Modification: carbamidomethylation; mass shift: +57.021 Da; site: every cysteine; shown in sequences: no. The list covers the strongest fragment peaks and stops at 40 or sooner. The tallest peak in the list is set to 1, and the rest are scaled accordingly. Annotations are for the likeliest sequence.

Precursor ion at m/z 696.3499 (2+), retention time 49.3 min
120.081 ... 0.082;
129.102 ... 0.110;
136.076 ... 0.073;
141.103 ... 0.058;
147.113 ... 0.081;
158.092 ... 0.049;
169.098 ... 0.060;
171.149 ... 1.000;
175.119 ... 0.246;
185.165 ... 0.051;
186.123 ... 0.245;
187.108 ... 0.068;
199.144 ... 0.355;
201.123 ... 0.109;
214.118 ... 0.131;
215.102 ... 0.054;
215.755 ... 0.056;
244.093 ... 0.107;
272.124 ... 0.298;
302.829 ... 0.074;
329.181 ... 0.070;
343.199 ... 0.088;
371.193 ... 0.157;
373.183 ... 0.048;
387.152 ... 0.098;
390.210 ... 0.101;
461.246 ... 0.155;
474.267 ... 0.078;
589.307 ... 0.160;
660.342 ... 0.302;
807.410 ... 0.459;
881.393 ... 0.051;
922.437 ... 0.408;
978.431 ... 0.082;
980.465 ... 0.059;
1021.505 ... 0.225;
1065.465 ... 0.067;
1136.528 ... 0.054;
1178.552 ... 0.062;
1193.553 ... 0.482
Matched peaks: 175.119 [y1 +R]; 390.210 [y3 +SQ]; 461.246 [y4 +A]; 589.307 [y5 +Q]; 660.342 [y6 +A]; 807.410 [y7 +F]; 922.437 [y8 +D]; 1021.505 [y9 +V]; 1136.528 [y10 +D]; 1193.553 [y11 +G]; 199.144 [b2 +VV]; 371.193 [b4 +GD]; 158.092 [y1-NH3]; 373.183 [y3-NH3]; 171.149 [a2]; 343.199 [a4]; 187.108 [int. DV-CO]; 215.102 [int. DV]; 272.124 [int. VGD]; 387.152 [int. GDVD]; 120.081 [F immonium]
Sequence: VVGDVDFAQASQR
How sure: very high
PTMs: none | Molecular formula: C59H94N18O21 | Calculated mass: 1390.6841 Da | Error: +0.8 ppm | Matched intensity: 75% | Cleavages seen: 10 of 12 | Observed mass: 1390.685 Da | Order taken from the database: S11-Q12

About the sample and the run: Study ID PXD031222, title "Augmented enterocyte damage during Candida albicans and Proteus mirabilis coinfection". Species in the dataset: Candida albicans and Proteus mirabilis HI4320. Conditions of this sample: strain: HI4320; medium: KBM cell culture medium; treatment: none (unconditioned medium); time: 5 h. Proteins were proteolysed with trypsin. Data acquired on Q Exactive HF.